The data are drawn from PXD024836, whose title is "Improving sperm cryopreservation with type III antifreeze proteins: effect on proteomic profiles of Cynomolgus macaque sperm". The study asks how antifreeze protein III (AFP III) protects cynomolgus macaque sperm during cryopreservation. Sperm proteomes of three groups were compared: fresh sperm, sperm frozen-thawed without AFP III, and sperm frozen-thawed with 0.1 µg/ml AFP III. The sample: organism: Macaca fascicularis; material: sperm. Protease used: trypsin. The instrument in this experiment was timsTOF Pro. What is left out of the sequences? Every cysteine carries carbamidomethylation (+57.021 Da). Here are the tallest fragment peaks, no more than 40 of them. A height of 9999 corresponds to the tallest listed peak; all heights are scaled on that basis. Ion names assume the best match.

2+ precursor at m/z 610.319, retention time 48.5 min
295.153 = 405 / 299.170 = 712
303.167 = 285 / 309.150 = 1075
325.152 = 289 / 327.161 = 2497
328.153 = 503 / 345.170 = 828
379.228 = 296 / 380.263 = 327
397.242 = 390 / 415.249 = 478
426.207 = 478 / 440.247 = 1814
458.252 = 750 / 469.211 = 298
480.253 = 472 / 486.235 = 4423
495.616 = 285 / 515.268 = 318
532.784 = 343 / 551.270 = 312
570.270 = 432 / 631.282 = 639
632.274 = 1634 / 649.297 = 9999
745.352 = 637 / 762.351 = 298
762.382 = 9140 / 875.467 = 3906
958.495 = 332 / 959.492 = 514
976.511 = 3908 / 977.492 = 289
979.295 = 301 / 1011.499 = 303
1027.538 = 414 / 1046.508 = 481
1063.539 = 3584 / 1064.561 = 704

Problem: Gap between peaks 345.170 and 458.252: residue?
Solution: It works out to 113.082, which fits leucine or isoleucine (L/I) (residue mass 113.084).

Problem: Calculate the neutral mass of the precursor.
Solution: First m/z − 1.00728, then × 2: 1218.623 Da.

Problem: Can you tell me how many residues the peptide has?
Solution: The peptide is 10 residues long.

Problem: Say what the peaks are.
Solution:
  486.235 y4
  649.297 y5
  325.152 y5^2
  762.382 y6
  875.467 y7
  976.511 y8
  1063.539 y9
  345.170 b3
  458.252 b4
  295.153 y2-NH3
  469.211 y4-NH3
  631.282 y5-H2O
  632.274 y5-NH3
  745.352 y6-NH3
  958.495 y8-H2O
  959.492 y8-NH3
  480.253 y8-NH3^2
  1046.508 y9-NH3
  327.161 b3-H2O
  440.247 b4-H2O
  415.249 int. STLL

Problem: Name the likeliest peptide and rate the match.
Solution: [+43.0058]-ISTLLYSSHR (prob. 85%)

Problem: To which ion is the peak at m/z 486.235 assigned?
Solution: Ion: y4. m/z: 486.235. Corresponds to the last 4 residues (SSHR), charge 1+.

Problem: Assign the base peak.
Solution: The ion observed at m/z 649.297 is y5. It represents the last 5 residues (YSSHR), charge 1+.

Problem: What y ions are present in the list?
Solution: y4, y5, y6, y7, y8 and y9.